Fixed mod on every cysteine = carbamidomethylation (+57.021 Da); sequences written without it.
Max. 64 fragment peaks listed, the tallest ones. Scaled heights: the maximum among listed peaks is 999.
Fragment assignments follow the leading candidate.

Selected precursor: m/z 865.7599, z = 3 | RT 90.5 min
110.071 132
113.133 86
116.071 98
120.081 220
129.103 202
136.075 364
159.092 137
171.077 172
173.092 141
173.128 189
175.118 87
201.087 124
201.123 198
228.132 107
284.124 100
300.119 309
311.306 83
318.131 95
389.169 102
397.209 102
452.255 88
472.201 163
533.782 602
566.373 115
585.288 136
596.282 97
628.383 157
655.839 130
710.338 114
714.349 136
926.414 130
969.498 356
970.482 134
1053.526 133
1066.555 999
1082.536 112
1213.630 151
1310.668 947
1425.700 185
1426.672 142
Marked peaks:
ion	m/z
y_5	628.38
y_8	969.50
y_9	1066.56
y_9²⁺	533.78
y_10	1213.63
y_11	1310.67
y_11²⁺	655.84
y_12	1425.70
y_18²⁺	1053.53
b_3	318.13
b_4	389.17
y_1-H2O	129.10
y_4-NH3²⁺	228.13
b_2-H2O	171.08
b_3-H2O	300.12
b_5-H2O	472.20
b_6-H2O	585.29
AT internal	173.09
LS-CO internal	173.13
EA internal	201.09
LS internal	201.12
immonium F	120.08
immonium Y	136.08
Putative IDs:
1. STEATLSFGYLDPFPPEDRPEVK (90%)
Monoisotopic mass: 2594.2540 Da
Matched intensity: 77%
Bonds covered: 9 of 22
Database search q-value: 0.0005
Source protein: Contactin-1 (Cntn1, Q63198)
Position in protein: 125-147
Organism: Rattus norvegicus

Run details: The sample originates from Rattus norvegicus. Digested with trypsin. Recorded with HCD fragmentation (instrument: Orbitrap Exploris 480).